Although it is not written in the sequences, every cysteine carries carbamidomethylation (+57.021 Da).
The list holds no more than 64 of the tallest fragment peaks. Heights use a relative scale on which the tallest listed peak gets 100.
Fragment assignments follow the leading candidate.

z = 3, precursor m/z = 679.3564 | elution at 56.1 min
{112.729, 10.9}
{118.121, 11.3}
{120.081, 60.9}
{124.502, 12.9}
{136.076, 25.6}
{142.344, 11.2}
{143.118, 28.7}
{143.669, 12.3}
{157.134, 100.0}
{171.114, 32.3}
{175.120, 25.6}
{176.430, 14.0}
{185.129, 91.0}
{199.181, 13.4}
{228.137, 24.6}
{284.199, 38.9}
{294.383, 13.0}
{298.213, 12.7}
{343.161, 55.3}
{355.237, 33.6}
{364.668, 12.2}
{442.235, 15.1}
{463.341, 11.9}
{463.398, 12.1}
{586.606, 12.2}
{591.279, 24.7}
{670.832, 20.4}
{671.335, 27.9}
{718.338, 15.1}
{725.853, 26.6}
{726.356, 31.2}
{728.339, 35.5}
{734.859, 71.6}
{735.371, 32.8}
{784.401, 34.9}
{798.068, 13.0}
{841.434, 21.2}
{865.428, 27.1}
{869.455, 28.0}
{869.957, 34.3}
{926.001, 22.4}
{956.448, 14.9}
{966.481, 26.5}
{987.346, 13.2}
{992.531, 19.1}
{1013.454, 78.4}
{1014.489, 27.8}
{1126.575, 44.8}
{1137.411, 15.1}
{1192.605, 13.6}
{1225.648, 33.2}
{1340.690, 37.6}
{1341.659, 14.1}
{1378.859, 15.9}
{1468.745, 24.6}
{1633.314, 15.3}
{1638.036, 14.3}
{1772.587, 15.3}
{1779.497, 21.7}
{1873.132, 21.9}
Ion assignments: y(1) at 175.120 | y(4) at 591.279 | y(5) at 728.339 | y(5)++ at 364.668 | y(6) at 841.434 | y(7) at 956.448 | y(8) at 1013.454 | y(9) at 1126.575 | y(11)++ at 670.832 | y(12)++ at 734.859 | y(13)++ at 784.401 | y(15)++ at 869.455 | y(16)++ at 926.001 | b(2) at 185.129 | b(3) at 298.213 | b(4) at 355.237 | y(12)-H2O++ at 725.853 | y(12)-NH3++ at 726.356 | a(2) at 157.134 | internal LLG at 284.199 | internal VQDV at 442.235 | y(11)++ isotope at 671.335 | y(15)++ isotope at 869.957
Sequence: ALLGLVQDVIGDLHQCQR via the M+1 peak (90%)
Elemental formula: C87H147N27O27S; Matched intensity: 52%; Organism: Homo sapiens; Neutral mass: 2035.047 Da (M+1 peak); Residues the ladder does not order: A1-L2, D8-V9, Q15-Q17

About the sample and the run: Taxonomy: Homo sapiens. Protease for the digest: trypsin. These are HCD spectra.